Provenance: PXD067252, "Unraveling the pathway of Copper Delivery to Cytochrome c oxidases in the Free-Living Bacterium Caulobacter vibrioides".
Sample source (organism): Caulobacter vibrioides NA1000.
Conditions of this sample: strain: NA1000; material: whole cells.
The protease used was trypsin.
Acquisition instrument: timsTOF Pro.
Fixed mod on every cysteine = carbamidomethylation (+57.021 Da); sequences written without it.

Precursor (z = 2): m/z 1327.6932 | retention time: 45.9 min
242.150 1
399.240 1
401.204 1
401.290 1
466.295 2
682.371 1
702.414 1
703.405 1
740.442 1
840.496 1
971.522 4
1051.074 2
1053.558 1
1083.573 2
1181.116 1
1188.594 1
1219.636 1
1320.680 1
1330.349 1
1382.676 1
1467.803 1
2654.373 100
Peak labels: p (2654.373); b10 (971.522); y6 (702.414); y9 (1053.558); y13 (1467.803); b9 (840.496); y3 (401.290)
Top hit: VGLLGALDTMDTPFAVTSYTEALIR, 0.90
PTMs: none
Monoisotopic mass: 2653.3673 Da
Share of listed intensity explained: 85%
Taxon: Caulobacter vibrioides
Residues the ladder does not order: V1-T9, D11-T12, P13-V16, T17-Y19, T20-A22, L23-R25